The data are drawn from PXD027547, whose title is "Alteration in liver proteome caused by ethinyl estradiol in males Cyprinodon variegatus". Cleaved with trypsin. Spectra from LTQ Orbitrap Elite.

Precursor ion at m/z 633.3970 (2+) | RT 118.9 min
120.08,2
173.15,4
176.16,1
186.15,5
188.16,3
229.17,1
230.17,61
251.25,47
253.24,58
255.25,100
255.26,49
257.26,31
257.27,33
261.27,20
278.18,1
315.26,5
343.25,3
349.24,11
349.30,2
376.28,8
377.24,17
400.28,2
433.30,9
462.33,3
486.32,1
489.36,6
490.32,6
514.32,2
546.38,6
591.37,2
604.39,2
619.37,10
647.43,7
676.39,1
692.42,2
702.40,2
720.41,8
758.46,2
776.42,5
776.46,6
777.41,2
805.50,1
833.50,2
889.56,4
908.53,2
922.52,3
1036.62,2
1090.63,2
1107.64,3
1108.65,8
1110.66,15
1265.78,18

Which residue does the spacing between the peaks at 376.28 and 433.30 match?
The residue mass of glycine (G) is 57.02, which matches the gap of 57.02.

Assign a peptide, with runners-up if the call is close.
(+229.16)-FIETLGK(+229.16)
Certainty: 98%

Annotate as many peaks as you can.
- y1, 376.28
- y2, 433.30
- y3, 546.38
- y4, 647.43
- y6, 889.56
- b1, 377.24
- b2, 490.32
- b3, 619.37
- b4, 720.41
- b5, 833.50
- y5-H2O, 758.46
- b4-H2O, 702.40
- a1, 349.24
- a2, 462.33
- a3, 591.37
- a4, 692.42
- a5, 805.50
- precursor, 1265.78
- F immonium, 120.08
- intact tag, 230.17